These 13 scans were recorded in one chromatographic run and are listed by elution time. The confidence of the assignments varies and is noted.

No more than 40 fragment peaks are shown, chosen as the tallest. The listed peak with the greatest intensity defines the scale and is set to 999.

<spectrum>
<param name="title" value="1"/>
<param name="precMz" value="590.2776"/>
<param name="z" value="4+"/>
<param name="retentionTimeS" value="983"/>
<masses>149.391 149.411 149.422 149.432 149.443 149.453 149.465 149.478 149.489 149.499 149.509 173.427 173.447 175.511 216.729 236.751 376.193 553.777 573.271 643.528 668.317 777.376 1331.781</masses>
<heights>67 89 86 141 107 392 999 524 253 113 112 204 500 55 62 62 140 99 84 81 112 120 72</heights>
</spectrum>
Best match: NDYNKTTSVNDSNKSSNISNR (60%)
Neutral mass: 2357.081 Da
Fragment annotation: y3 (376.193); y10^2 (553.777); y12^2 (668.317); y7 (777.376)

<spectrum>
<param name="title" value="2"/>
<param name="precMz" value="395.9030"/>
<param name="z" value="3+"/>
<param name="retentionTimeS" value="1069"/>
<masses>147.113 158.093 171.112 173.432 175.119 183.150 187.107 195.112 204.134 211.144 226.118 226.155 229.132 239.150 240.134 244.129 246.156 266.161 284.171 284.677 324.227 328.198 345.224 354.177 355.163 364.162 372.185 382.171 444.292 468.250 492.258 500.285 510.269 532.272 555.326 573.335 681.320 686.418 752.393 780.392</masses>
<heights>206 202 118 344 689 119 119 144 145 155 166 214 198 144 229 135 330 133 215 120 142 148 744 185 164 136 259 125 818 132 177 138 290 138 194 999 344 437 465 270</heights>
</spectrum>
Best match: KQDKIEVVAR (99%)
Share of listed intensity explained: 59%; Taxon: Clostridioides difficile; Neutral mass: 1184.687 Da; Stretches of unproven order: K1-D3
Fragment annotation: y1-NH3 (158.093); int(VA) (171.112); y1 (175.119); y2-NH3 (229.132); b2-H2O (239.150); b2-NH3 (240.134); int(DK) (244.129); y2 (246.156); y3-NH3 (328.198); y3 (345.224); b3-H2O (354.177); b3-NH3 (355.163); b3 (372.185); y4 (444.292); b4 (500.285); y5-H2O (555.326); y5 (573.335); y6 (686.418)

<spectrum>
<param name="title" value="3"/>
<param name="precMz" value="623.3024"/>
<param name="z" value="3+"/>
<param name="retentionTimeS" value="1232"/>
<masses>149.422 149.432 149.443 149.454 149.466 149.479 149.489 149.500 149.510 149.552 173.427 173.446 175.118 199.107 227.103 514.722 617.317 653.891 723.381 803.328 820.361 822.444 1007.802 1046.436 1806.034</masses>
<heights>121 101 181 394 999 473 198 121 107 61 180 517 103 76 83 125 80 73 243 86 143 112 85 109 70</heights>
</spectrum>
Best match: QADREGYPEVGEAYKR (90%)
Share of listed intensity explained: 19%; Taxon: Clostridioides difficile; Neutral mass: 1866.885 Da; Stretches of unproven order: Q1-Y7, P8-E9, G11-K15
Fragment annotation: y1 (175.118); b9-H2O^2 (514.722); y6 (723.381); b7-NH3 (803.328); b7 (820.361); y7 (822.444); b9 (1046.436)

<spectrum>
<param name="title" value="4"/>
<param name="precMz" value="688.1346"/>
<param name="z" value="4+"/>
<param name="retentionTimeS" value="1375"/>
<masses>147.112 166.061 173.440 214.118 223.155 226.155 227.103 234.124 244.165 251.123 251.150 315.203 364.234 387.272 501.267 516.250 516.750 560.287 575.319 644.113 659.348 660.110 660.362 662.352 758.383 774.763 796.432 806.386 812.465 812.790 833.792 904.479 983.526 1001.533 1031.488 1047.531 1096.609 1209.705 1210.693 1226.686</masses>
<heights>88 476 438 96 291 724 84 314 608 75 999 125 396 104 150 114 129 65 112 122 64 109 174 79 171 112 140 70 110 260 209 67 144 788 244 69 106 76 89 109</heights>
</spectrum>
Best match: IHILGEM(ox)RKTISQPKPELSPYAPK (90%)
Share of listed intensity explained: 57%; Taxon: Clostridioides difficile; Neutral mass: 2748.509 Da; Stretches of unproven order: I1-H2, L4-Q13, P14-K15, E17-L18, P20-Y21
Fragment annotation: y1 (147.112); a2 (223.155); y2-H2O (226.155); int(PE) (227.103); y2 (244.165); b2 (251.150); y3 (315.203); b3 (364.234); y9^2 (501.267); y5 (575.319); y6 (662.352); y22^3 (833.792); y8 (904.479); y9-H2O (983.526); y9 (1001.533); y11 (1226.686)

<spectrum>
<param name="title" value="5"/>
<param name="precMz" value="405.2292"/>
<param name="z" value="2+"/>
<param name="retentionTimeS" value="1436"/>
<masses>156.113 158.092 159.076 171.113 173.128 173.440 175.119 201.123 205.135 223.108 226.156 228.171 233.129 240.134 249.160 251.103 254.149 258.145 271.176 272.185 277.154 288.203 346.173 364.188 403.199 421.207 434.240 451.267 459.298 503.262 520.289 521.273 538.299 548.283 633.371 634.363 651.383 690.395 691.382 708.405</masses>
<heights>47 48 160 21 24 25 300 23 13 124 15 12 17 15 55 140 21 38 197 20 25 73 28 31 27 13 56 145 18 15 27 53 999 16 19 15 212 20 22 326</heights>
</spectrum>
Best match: TGISYIR (99%)
Share of listed intensity explained: 92%; Taxon: Clostridioides difficile; Neutral mass: 808.444 Da; Stretches of unproven order: none
Fragment annotation: y1-NH3 (158.092); b2 (159.076); int(GI) (171.113); int(IS-CO) (173.128); y1 (175.119); int(IS) (201.123); int(SY-CO) (223.108); int(GIS-H2O) (240.134); int(YI-CO) (249.160); int(SY) (251.103); b3-H2O (254.149); int(GIS) (258.145); y2-NH3 (271.176); int(YI) (277.154); y2 (288.203); int(ISY) (364.188); int(GISY) (421.207); y3-NH3 (434.240); y3 (451.267); y4-H2O (520.289); y4-NH3 (521.273); y4 (538.299); y5-H2O (633.371); y5 (651.383); y6-H2O (690.395); y6-NH3 (691.382); y6 (708.405)

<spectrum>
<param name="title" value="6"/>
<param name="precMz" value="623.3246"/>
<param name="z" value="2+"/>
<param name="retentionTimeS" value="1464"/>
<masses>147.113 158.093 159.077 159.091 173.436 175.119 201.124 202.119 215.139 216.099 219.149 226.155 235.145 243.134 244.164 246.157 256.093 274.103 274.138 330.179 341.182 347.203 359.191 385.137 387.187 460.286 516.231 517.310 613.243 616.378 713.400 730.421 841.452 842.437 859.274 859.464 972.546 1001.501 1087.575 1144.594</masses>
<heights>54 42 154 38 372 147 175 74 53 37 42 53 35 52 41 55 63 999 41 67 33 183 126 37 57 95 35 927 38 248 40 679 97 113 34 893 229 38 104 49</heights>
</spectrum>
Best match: TGDIENVGITAR (99%)
Share of listed intensity explained: 83%; Taxon: Clostridioides difficile; Neutral mass: 1244.635 Da; Stretches of unproven order: none
Fragment annotation: y1-NH3 (158.093); b2 (159.077); y1 (175.119); int(IT) (215.139); int(IE) (243.134); y2 (246.157); b3-H2O (256.093); b3 (274.103); y3-NH3 (330.179); y3 (347.203); a4 (359.191); b4 (387.187); y4 (460.286); b5 (516.231); y5 (517.310); b6-NH3 (613.243); y6 (616.378); y7-NH3 (713.400); y7 (730.421); y8-H2O (841.452); y8-NH3 (842.437); y8 (859.464); y9 (972.546); y10 (1087.575); y11 (1144.594)

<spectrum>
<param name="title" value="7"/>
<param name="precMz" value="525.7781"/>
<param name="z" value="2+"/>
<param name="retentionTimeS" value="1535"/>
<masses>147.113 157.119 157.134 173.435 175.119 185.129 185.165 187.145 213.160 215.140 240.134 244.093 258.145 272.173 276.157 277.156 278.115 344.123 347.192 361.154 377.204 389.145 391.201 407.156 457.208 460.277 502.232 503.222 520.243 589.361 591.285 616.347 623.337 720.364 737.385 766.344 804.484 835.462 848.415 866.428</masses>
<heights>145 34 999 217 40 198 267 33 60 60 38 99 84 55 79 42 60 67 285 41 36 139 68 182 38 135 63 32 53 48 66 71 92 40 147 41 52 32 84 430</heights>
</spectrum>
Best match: AIENYLAEK (99%)
Share of listed intensity explained: 72%; Taxon: Clostridioides difficile; Neutral mass: 1049.542 Da; Stretches of unproven order: A1-I2
Fragment annotation: y1 (147.113); a2 (157.134); b2 (185.129); int(EN) (244.093); y2-H2O (258.145); y2 (276.157); int(YL) (277.156); int(NY) (278.115); y3 (347.192); int(ENY-H2O) (389.145); int(NYL) (391.201); int(ENY) (407.156); y4 (460.277); int(IENY) (520.243); b5 (591.285); y5 (623.337); y6-NH3 (720.364); y6 (737.385); y7-H2O (848.415); y7 (866.428)

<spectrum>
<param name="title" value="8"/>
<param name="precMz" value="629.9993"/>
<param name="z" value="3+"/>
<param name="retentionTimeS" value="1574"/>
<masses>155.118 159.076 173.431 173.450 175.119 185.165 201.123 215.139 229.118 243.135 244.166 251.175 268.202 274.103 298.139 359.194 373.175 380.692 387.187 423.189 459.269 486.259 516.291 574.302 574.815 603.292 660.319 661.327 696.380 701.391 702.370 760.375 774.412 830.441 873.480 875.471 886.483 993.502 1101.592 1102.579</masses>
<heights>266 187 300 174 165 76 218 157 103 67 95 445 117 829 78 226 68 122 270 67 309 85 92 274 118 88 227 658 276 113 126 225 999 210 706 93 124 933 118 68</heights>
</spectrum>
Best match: LREGM(ox)VIAIEPM(ox)VNAGR (90%)
Share of listed intensity explained: 11%; Taxon: Clostridioides difficile; Neutral mass: 1886.976 Da; Stretches of unproven order: L1-M5, V6-A8, I9-E10, P11-M12, V13-G16
Fragment annotation: y1 (175.119); y7^2 (380.692); y5 (516.291); b5 (603.292); y7-CH4SO (696.380); y7 (760.375); b8 (886.483)

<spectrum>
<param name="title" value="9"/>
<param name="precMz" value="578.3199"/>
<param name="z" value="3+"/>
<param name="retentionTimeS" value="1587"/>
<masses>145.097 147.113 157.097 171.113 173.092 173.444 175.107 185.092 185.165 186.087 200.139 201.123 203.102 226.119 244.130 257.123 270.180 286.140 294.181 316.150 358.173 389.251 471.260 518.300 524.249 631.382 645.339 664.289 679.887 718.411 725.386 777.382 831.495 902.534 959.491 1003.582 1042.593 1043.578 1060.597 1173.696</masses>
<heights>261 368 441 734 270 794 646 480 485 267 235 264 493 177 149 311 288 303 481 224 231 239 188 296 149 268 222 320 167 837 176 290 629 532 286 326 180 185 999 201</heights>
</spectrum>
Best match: TTTAANLGTALSLENKK (99%)
Share of listed intensity explained: 68%; Taxon: Clostridioides difficile; Neutral mass: 1731.938 Da; Stretches of unproven order: T3-A4, A5-N6, N15-K16
Fragment annotation: int(TA-CO) (145.097); y1 (147.113); int(LG) (171.113); int(TA) (173.092); a2 (175.107); b2-H2O (185.092); int(AN) (186.087); int(LS) (201.123); b2 (203.102); int(TAA-H2O) (226.119); int(TAA) (244.130); int(AAN) (257.123); b3-H2O (286.140); int(TAAN) (358.173); y3 (389.251); y4 (518.300); y5 (631.382); y13^2 (679.887); y6 (718.411); y7 (831.495); y8 (902.534); y9 (1003.582); y10-H2O (1042.593); y10-NH3 (1043.578); y10 (1060.597); y11 (1173.696)

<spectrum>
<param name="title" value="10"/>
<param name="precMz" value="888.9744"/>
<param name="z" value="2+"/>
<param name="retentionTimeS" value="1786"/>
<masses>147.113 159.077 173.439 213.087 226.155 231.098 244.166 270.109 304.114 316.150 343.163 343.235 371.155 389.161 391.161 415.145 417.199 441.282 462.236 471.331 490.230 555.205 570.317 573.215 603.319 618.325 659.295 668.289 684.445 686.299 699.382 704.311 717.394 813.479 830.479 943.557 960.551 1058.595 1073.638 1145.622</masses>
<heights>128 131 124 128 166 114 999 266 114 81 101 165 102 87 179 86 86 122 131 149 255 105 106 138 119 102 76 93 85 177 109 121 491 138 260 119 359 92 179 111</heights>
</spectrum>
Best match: GTETSDLIFENVKVPK (99%)
Share of listed intensity explained: 67%; Taxon: Clostridioides difficile; Neutral mass: 1775.934 Da; Stretches of unproven order: G1-T2, E3-L7, N11-V12
Fragment annotation: y1 (147.113); b2 (159.077); int(TE-H2O) (213.087); y2-H2O (226.155); int(TE) (231.098); y2 (244.166); b3-H2O (270.109); int(TSD) (304.114); int(SDL) (316.150); int(ENV) (343.163); y3 (343.235); b4-H2O (371.155); int(FEN) (391.161); int(TSDL) (417.199); int(NVKV) (441.282); y4 (471.331); int(FENV) (490.230); b6-H2O (573.215); y6 (684.445); b7-H2O (686.299); b7 (704.311); y7 (813.479); y8 (960.551); y9 (1073.638)

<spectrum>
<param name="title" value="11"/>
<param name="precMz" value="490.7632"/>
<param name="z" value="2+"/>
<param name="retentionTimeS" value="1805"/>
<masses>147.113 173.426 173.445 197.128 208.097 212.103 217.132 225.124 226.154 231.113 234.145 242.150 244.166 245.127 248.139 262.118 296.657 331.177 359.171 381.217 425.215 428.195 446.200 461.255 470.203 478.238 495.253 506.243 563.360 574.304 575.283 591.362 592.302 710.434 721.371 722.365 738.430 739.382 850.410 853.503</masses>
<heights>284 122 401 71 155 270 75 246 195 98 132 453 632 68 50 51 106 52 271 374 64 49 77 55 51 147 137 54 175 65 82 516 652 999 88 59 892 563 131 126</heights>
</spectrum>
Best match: LQFPNFSK (99%)
Share of listed intensity explained: 43%; Taxon: Clostridioides difficile; Neutral mass: 979.512 Da; Stretches of unproven order: L1-Q2
Fragment annotation: y1 (147.113); b2-NH3 (225.124); y2 (234.145); b2 (242.150); y5^2 (296.657); int(FPN) (359.171); y3 (381.217); y7-H2O^2 (425.215); int(PNFS) (446.200); y4-NH3 (478.238); y4 (495.253); int(FPNF) (506.243); y5-H2O (574.304); y5-NH3 (575.283); y5 (592.302); y6-H2O (721.371); y6 (739.382); y7-NH3 (850.410)

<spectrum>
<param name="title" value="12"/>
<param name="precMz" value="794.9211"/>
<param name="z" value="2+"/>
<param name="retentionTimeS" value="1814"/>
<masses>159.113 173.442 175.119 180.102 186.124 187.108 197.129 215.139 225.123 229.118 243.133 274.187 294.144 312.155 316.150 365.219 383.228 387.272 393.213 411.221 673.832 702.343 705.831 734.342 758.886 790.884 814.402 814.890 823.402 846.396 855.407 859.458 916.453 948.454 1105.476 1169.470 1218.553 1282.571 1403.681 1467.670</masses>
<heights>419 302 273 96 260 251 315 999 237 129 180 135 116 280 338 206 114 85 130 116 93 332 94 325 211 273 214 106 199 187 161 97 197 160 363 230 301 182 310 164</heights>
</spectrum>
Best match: LM(ox)EVQLAEQLGVSR (60%)
Neutral mass: 1587.828 Da
Fragment annotation: y1 (175.119); b2-CH4SO (197.129); y8 (859.458)

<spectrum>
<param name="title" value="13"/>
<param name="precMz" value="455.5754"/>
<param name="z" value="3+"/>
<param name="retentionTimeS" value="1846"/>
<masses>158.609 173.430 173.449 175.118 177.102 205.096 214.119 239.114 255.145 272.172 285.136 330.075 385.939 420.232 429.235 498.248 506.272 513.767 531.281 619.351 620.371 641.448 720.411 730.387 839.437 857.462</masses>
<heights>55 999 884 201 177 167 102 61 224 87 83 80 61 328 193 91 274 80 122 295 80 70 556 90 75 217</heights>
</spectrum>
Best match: FGVGFHTISFPR (99%)
Share of listed intensity explained: 55%; Taxon: Clostridioides difficile; Neutral mass: 1363.704 Da; Stretches of unproven order: F1-G2, G4-F5, S9-F10
Fragment annotation: y1 (175.118); a2 (177.102); b2 (205.096); int(GVG) (214.119); int(HT) (239.114); y2-NH3 (255.145); y2 (272.172); int(FH) (285.136); y7-H2O^2 (420.232); y7^2 (429.235); y4 (506.272); y9^2 (531.281); y5 (619.351); y6 (720.411); y7 (857.462)

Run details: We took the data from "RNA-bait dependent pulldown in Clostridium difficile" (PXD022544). Sample: Clostridioides difficile 630. enzyme=trypsin. These are HCD spectra acquired on Orbitrap Fusion.